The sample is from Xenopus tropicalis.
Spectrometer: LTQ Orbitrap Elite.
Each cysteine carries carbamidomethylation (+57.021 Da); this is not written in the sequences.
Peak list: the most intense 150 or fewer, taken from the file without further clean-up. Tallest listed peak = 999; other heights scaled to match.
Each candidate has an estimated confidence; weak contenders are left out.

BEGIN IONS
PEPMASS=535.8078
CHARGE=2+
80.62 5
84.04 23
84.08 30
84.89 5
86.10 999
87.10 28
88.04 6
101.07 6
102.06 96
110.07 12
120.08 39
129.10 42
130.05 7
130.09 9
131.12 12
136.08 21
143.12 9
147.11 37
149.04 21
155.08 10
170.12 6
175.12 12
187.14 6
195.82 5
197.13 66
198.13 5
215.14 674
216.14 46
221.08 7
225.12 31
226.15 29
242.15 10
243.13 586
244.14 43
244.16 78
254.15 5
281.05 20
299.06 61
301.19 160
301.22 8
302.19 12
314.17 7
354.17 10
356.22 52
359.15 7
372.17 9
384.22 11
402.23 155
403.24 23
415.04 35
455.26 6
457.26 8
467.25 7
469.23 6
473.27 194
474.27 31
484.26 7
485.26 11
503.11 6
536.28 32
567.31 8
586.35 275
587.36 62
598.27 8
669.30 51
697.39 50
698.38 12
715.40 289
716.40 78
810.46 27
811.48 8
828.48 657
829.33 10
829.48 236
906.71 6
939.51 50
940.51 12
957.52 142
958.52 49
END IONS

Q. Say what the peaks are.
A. 84.04 imm(E-H2O), 84.08 imm(K-NH3), 86.10 imm(L/I), 87.10 imm(L/I) isotope, 102.06 imm(E), 129.10 y(1)-H2O, 130.09 y(1)-NH3, 147.11 y(1), 155.08 int GP, 215.14 a(2), 216.14 a(2) isotope, 225.12 b(2)-H2O, 226.15 y(2)-H2O, 243.13 b(2), 244.14 b(2) isotope, 244.16 y(2), 301.19 y(3), 302.19 y(3) isotope, 314.17 int EIA, 354.17 int Q[+0.9840]LE-H2O, 356.22 b(3), 372.17 int Q[+0.9840]LE, 384.22 y(4)-H2O, 402.23 y(4), 403.24 y(4) isotope, 455.26 y(5)-H2O, 457.26 a(4), 467.25 b(4)-H2O, 473.27 y(5), 474.27 y(5) isotope, 485.26 b(4), 586.35 y(6), 587.36 y(6) isotope, 697.39 y(7)-H2O, 698.38 y(7)-H2O isotope, 715.40 y(7), 716.40 y(7) isotope, 810.46 y(8)-H2O, 828.48 y(8), 829.48 y(8) isotope, 939.51 y(9)-H2O, 940.51 y(9)-H2O isotope, 957.52 y(9), 958.52 y(9) isotope

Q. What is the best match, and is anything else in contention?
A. LQ[+0.9840]LEIATGPK, secure, 99%

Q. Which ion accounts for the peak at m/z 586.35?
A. That's y(6) at m/z 586.35, in other words the last 6 residues (IATGPK), charge 1+.

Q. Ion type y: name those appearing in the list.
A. y1, y2, y3, y4, y5, y6, y7, y8 and y9.

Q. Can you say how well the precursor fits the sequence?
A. The mass error is -0.8 ppm, as the calculated m/z is 535.8082.